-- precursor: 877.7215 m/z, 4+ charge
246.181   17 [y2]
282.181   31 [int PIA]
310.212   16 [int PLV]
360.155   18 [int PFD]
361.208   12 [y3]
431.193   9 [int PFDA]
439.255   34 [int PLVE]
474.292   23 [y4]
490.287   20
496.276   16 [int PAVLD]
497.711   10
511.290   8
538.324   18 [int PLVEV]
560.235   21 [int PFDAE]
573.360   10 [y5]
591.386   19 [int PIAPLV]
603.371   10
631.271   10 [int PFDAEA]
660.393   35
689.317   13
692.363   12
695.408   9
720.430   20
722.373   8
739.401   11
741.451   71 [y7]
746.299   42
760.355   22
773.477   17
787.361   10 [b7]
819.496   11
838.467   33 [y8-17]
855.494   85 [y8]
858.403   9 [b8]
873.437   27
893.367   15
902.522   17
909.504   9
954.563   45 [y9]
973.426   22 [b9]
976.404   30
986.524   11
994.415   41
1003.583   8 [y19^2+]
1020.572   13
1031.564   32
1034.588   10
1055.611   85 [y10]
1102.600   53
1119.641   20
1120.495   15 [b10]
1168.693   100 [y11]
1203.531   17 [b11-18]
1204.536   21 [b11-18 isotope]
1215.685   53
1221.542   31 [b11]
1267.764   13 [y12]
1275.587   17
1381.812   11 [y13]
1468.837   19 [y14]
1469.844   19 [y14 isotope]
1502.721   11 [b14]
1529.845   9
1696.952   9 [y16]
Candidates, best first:
1) NLPFDAEADFTPIAPLVEVSNVLTVNPAVLDVK 0.99
Mods: none
Molecular formula: C161H255N37O50
Backbone bonds with an ion: 19 of 32
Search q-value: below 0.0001
Source protein: Probable extra-cytoplasmic solute receptor (H16_A0563, Q0KE59)
Species: Cupriavidus necator
Observed mass: 3506.857 Da
Residues whose order the peaks leave open: N1-E7, P12-A14, P15-V17, E18-V19, P27-A28, V32-K33

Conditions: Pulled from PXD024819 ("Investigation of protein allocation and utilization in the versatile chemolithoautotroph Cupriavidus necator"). Source species: Cupriavidus necator H16. The study asks how the chemolithoautotroph Cupriavidus necator H16 allocates its proteome across growth conditions. Cells were grown in chemostats limited by fructose, formate, succinate or ammonium, with the dilution (growth) rate raised stepwise from 0.05 to 0.25 per hour. Steady-state proteomes were quantified label-free and used to constrain a resource balance analysis model. Recorded for this sample: strain: H16 (DSM 428); genome: GCA_000009285.2; material: whole cells; setting: chemostat steady state; medium: minimal medium, ammonium limitation (fructose carbon source); dilution rate: 0.25 per hour. The enzyme used for digestion was trypsin. The instrument was Q Exactive HF, and the fragmentation method was HCD.